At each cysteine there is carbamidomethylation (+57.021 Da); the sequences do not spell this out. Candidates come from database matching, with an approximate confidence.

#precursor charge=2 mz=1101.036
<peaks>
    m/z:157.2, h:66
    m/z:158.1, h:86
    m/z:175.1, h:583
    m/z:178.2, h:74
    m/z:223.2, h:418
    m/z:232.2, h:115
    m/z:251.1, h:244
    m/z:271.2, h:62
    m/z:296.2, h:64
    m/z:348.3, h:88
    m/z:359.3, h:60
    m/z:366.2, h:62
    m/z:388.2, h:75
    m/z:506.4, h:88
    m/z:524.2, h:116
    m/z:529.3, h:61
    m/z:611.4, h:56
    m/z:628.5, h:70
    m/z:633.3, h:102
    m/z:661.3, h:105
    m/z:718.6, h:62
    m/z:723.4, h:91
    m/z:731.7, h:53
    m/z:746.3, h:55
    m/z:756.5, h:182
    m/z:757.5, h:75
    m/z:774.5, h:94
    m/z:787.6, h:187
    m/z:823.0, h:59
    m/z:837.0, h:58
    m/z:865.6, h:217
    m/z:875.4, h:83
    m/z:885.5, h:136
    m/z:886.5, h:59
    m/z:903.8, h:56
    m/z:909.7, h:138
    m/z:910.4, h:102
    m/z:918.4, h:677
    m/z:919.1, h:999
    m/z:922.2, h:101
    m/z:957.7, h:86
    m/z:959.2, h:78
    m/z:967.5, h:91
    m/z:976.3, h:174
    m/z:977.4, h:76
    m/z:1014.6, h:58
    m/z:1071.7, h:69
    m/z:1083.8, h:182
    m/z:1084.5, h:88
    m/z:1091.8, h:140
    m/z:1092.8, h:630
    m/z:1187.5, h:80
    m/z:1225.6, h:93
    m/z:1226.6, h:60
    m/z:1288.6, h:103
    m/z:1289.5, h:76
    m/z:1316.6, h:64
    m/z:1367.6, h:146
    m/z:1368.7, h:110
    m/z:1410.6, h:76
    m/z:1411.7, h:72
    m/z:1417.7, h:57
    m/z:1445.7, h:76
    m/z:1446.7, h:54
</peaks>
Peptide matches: not identified
Observed mass: 2200.057 Da

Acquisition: The biological source of the sample is Homo sapiens. Sample details: run type: fraction series; strain: HCCLM3; material: cultured cells; health: hepatocellular carcinoma; medium: DMEM with 10% fetal bovine serum; extract: whole-cell lysate tryptic peptides, high-pH reversed-phase fractionated; fraction: 3. The proteins underwent trypsin digestion. Mass spectrometer Q Exactive HF, fragmentation HCD. Fragments were measured at unit resolution, so match them within 0.5 m/z.